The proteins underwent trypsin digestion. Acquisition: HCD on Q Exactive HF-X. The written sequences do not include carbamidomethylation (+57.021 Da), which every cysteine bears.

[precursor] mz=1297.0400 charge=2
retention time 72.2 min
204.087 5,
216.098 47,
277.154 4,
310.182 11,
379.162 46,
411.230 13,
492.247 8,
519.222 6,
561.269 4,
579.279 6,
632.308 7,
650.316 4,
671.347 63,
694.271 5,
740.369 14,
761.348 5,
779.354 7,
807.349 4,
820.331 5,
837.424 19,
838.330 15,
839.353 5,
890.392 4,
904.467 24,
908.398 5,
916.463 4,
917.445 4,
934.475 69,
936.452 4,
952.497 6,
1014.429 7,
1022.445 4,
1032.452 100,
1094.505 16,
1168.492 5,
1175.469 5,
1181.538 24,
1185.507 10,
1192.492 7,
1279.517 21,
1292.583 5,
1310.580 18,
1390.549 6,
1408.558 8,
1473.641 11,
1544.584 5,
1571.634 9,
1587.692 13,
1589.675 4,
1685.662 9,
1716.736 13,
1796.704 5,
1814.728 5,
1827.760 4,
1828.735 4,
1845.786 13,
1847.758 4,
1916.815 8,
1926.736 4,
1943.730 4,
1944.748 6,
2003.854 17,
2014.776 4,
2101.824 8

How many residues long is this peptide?
The peptide has 21 residues.

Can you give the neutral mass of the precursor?
It is 2592.065 Da, since (m/z − 1.00728) × 2 gives that value.

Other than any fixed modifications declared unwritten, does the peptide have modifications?
Yes, this peptide has phosphorylation on S16 and a heavy SILAC label on R21.

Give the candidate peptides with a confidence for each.
SQYLSAEENYESCPPS(ph)PYTER(+6) (very strong)

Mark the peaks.
y_8 = 1032.452, y_8-H3PO4 = 934.475, y_5 = 671.347, b_2 = 216.098, b_3 = 379.162, y_10-H3PO4 = 1181.538, y_10 = 1279.517, y_7-H3PO4 = 837.424, y_11-H3PO4 = 1310.580, y_17-H3PO4 = 2003.854, y_9-H3PO4 = 1094.505, y_6-H3PO4 = 740.369, y_3 = 411.230, y_13-H3PO4 = 1587.692, y_15-H3PO4 = 1845.786, y_14-H3PO4 = 1716.736, y_2 = 310.182, y_12-H3PO4 = 1473.641, b_10 = 1185.507, y_13 = 1685.662, y_12 = 1571.634, b_4 = 492.247, y_11 = 1408.558, y_17 = 2101.824, y_16-H3PO4 = 1916.815, b_7 = 779.354, y_9 = 1192.492, b_6-H2O = 632.308, b_5 = 579.279, y_11-H2O = 1390.549, y_14-H2O = 1796.704, y_6-H2O = 820.331, b_8 = 908.398, b_7-H2O = 761.348, b_13-NH3 = 1544.584, b_10-NH3 = 1168.492, y_16 = 2014.776, y_15-NH3 = 1926.736, b_5-H2O = 561.269, int YL = 277.154, b_6 = 650.316, b_9 = 1022.445, b_8-H2O = 890.392

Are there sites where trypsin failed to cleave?
Zero.

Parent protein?
Low-density lipoprotein receptor-related protein 6 (LRP6, O75581), residues 1575 to 1595.

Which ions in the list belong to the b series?
b2, b3, b4, b5, b6, b7, b8, b9 and b10.

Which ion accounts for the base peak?
The peak at m/z 1032.452 is the ion y_8, which here means the last 8 residues (PPSPYTER), charge 1+.